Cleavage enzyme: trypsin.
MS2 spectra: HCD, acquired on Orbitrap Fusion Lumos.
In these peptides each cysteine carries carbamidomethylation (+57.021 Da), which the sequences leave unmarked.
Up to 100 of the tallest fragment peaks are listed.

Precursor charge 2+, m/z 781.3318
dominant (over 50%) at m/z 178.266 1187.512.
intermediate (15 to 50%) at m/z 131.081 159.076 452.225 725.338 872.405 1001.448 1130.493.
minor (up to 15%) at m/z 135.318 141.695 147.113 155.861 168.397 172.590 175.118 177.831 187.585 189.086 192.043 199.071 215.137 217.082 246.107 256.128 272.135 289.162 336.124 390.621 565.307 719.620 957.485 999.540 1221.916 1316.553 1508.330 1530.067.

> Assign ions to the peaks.
175.118 is y1 +R | 289.162 is y2 +N | 452.225 is y3 +Y | 565.307 is y4 +I | 725.338 is y5 +C | 872.405 is y6 +F | 1001.448 is y7 +E | 1130.493 is y8 +E | 1187.512 is y9 +G | 1316.553 is y10 +E | 159.076 is b2 +SA | 246.107 is b3 +S | 272.135 is y2-NH3 | 131.081 is a2 | 189.086 is SE-CO internal | 199.071 is SE-H2O internal | 217.082 is SE internal

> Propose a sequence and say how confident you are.
1. SASEGEEFCIYNR - 99%